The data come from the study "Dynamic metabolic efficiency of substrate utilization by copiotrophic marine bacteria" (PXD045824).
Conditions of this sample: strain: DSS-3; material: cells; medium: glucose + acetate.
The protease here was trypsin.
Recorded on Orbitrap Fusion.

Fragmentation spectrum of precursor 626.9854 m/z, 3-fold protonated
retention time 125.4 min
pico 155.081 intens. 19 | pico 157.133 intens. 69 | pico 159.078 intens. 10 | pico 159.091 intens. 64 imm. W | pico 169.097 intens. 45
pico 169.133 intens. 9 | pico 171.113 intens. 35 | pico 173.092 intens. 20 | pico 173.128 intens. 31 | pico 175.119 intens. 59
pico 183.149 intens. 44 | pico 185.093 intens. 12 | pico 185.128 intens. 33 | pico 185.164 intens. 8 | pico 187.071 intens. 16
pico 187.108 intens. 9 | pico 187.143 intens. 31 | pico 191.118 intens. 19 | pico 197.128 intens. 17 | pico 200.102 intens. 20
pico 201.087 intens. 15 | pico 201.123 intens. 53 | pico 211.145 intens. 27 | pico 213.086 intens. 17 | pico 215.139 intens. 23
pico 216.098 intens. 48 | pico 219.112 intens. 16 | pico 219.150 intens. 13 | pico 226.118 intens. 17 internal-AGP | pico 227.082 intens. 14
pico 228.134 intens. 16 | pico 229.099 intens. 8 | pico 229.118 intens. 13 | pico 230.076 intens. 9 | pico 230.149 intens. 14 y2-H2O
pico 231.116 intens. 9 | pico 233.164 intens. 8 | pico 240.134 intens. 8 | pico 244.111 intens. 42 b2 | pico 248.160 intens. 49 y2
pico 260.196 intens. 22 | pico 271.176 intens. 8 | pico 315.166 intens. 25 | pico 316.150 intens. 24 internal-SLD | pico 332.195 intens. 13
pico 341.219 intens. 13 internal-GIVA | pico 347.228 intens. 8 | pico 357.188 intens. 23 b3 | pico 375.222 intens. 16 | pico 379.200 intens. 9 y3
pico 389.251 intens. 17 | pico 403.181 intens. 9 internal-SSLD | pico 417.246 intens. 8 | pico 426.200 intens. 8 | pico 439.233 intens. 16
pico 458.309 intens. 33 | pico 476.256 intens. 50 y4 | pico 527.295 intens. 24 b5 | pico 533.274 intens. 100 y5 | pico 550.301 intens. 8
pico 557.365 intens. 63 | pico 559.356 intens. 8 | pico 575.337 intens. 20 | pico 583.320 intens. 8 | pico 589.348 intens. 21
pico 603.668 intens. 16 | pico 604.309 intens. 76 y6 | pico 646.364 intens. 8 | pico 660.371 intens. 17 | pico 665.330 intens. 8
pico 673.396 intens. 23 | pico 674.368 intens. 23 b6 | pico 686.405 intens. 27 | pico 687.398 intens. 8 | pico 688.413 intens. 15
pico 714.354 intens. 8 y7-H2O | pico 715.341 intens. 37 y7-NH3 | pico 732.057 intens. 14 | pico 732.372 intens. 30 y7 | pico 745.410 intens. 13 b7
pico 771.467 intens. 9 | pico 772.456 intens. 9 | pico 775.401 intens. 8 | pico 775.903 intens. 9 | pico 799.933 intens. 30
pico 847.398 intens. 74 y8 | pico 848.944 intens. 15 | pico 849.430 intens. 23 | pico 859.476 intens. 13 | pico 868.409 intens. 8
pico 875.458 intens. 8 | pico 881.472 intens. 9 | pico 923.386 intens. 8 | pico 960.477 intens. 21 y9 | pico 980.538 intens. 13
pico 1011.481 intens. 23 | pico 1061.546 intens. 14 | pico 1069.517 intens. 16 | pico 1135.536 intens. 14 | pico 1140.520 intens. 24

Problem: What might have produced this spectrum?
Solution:
  WGIVAFASSLDQAGPMTK [almost certain, 99%]

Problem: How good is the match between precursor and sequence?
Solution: With a calculated m/z of 626.9855, the error comes to -0.1 ppm.